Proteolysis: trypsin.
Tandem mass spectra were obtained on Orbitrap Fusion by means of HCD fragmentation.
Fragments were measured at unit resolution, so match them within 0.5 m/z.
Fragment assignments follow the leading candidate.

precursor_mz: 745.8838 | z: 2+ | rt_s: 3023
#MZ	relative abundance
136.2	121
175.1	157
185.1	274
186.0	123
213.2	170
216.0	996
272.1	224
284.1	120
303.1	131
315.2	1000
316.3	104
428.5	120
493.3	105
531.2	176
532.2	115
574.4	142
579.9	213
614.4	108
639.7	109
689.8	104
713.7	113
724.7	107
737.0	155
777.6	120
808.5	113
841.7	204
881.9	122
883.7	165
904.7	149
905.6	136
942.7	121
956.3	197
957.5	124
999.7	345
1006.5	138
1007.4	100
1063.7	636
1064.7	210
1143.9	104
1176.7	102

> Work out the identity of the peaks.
{"y1": 175.1, "y3": 303.1, "y5": 531.2, "y7": 777.6, "y9": 1006.5, "y10": 1063.7, "y11": 1176.7, "b2": 216.0, "b3": 315.2, "y11-H2O++": 579.9, "prec-H2O++": 737.0, "y9 iso1": 1007.4, "y10 iso1": 1064.7}

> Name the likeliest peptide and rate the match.
  TNVIGTQVM[Oxidation]LDGAR: secure, 99%

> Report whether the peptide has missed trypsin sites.
Missed cleavages: none.

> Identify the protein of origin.
dTDP-glucose 4,6-dehydratase (rfbB, A0AAX3WLK1), residues 99 to 112 (other genes whose proteins hold it: 2).